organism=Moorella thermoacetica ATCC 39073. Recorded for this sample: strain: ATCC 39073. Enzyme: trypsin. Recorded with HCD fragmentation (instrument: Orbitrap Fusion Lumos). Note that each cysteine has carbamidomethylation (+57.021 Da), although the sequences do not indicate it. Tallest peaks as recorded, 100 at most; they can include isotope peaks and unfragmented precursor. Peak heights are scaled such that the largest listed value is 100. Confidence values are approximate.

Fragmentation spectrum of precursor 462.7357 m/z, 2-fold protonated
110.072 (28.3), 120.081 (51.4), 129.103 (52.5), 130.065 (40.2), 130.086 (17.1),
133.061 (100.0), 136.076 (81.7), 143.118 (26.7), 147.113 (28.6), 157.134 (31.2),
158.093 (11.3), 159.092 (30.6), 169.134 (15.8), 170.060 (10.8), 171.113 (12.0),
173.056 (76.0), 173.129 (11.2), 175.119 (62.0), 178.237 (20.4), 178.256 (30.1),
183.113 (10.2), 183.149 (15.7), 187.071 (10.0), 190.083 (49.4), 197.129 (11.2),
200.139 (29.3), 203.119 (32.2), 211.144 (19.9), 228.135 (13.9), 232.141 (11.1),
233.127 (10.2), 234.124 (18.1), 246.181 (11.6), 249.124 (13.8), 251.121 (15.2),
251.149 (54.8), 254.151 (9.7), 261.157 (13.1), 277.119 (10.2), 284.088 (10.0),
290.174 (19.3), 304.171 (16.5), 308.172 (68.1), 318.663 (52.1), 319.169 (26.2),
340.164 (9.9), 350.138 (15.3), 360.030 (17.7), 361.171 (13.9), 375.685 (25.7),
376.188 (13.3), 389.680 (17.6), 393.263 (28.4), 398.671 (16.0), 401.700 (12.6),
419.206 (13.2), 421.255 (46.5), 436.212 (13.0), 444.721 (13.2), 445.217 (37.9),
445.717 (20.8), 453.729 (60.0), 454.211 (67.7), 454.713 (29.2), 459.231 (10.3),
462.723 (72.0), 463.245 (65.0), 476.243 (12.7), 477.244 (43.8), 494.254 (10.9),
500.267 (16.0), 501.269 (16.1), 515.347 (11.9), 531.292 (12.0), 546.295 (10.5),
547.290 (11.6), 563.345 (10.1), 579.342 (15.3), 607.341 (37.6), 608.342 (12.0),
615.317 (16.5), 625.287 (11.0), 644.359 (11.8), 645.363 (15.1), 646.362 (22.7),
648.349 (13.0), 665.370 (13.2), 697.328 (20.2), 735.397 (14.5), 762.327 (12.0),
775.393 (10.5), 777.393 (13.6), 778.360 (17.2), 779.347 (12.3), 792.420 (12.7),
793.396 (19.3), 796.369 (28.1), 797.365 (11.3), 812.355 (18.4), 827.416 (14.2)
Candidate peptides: {"LHGLWQGN": "90%"}
PTMs: none
Chemical formula: C42H61N13O11
Calculated monoisotopic mass: 923.4613 Da
Explained intensity: 28%
Cleavages seen: 6 of 7
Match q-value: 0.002
Peak assignments: 110.072 immonium H, 133.061 y1, 159.092 immonium W, 173.056 y2-NH3, 190.083 y2, 251.149 b2, 304.171 b5++, 308.172 b3, 393.263 a4, 421.255 b4, 453.729 p-H2O++, 494.254 HGLW internal, 579.342 a5, 607.341 b5, 608.342 b5 iso1, 735.397 b6, 775.393 b7-NH3, 792.420 b7